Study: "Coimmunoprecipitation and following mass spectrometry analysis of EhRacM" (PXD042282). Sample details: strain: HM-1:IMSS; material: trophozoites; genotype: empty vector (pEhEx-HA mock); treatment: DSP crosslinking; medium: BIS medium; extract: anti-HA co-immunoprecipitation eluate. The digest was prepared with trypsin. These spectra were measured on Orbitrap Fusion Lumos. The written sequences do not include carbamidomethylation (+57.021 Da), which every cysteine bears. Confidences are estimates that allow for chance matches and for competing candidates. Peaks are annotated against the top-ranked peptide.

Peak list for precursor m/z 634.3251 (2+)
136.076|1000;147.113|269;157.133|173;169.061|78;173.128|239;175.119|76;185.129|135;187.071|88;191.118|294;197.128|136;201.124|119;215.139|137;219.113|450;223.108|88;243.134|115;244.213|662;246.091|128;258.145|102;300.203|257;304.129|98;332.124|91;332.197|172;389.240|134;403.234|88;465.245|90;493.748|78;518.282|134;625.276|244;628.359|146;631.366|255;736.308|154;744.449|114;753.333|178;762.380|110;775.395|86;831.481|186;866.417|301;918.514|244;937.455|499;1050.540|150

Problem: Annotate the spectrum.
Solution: immonium Y at 136.076, y1 at 147.113, b2-H2O at 169.061, b2 at 187.071, y2-H2O at 258.145, b3-H2O at 332.124, y3 at 389.240, y4 at 518.282, y5 at 631.366, y6 at 744.449, y7 at 831.481, y8 at 918.514

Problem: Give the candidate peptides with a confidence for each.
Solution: EGYSSILELEK
Match confidence: secure, 99%

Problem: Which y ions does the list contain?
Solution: y1, y3, y4, y5, y6, y7 and y8.

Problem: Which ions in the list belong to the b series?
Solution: b2.